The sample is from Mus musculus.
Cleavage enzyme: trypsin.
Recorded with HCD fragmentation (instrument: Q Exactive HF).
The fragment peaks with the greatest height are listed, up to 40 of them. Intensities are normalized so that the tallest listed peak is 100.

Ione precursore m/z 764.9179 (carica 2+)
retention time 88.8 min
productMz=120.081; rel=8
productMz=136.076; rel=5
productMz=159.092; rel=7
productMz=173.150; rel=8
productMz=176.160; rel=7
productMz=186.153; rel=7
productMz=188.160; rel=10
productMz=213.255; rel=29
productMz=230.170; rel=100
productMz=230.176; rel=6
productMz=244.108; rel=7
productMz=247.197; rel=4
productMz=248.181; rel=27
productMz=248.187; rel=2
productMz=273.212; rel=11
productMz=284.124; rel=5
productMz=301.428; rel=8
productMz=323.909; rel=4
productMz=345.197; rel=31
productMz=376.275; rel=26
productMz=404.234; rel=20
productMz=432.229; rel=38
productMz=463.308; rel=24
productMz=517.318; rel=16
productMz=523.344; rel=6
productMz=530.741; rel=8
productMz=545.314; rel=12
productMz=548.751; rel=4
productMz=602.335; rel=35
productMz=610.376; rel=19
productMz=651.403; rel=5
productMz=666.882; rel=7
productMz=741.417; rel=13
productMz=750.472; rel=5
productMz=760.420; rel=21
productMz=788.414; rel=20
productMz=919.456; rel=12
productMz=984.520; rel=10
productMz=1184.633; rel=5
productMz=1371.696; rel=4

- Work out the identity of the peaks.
  376.275: y1
463.308: y2
610.376: y3
741.417: y4
984.520: y6
1184.633: y8
345.197: b1
432.229: b2
545.314: b3
602.335: b4
788.414: b5
919.456: b6
404.234: a2
517.318: a3
760.420: a5
244.108: int GW
120.081: immonium F
159.092: immonium W
230.170: tag ion

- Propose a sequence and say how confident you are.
  (tmt)-DSIGWMFSK(tmt) (almost certain)

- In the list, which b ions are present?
  b1, b2, b3, b4, b5 and b6.

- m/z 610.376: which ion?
  m/z 610.376 = y3; the last 3 residues (FSK), charge 1+.